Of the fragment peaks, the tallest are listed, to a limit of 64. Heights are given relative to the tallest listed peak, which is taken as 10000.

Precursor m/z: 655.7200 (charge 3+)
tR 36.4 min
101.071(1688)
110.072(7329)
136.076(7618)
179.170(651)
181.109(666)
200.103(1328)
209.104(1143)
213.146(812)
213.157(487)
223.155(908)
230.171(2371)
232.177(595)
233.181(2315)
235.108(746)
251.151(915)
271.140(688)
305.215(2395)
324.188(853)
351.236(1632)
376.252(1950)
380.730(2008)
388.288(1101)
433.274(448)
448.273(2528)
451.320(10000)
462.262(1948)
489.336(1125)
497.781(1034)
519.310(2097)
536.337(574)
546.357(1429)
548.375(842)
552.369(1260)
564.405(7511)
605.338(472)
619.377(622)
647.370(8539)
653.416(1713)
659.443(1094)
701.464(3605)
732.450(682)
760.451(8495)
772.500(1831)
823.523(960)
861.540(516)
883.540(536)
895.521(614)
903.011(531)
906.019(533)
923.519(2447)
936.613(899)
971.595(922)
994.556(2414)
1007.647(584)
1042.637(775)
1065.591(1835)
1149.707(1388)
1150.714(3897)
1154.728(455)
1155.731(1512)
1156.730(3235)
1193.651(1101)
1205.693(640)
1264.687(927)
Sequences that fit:
1. (tmtpro)-E(me)AQLYAAQAHLK(tmtpro) 90%
Modified residues: a TMTpro tag on the N-terminus, methylation on E1 and a TMTpro tag on K12 | Calculated mass: 1964.1340 Da | Intensity explained: 68% | Bond coverage: 11 of 11 | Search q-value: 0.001 | Protein match: Nuclear autoantigenic sperm protein (NASP, P49321) | Residues: 536-547 | Taxon: Homo sapiens | Order not fixed by the main ion series: none
Matched peaks: Q immonium = 101.071, H immonium = 110.072, Y immonium = 136.076, AH-CO internal = 181.109, AQ internal = 200.103, AH internal = 209.104, HL-CO internal = 223.155, YA internal = 235.108, HL internal = 251.151, AAQ internal = 271.140, cleaved tag = 305.215, y3²⁺ = 351.236, b1 = 448.273, y1 = 451.320, b2 = 519.310, y2 = 564.405, a3 = 619.377, b3 = 647.370, y3 = 701.464, b4 = 760.451, y4 = 772.500, y5-NH3 = 883.540, a5 = 895.521, b5 = 923.519, y6 = 971.595, b6 = 994.556, y7 = 1042.637, b7 = 1065.591, b8 = 1193.651, y8 = 1205.693, b9 = 1264.687

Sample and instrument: The sample under study is from Homo sapiens. Experimental condition: material: cells; health: childhood B cell precursor acute lymphoblastic leukemia; extract: soluble protein after heat treatment; fraction: 56. enzyme=trypsin. The spectra come from Q Exactive HF, and fragmentation was by HCD.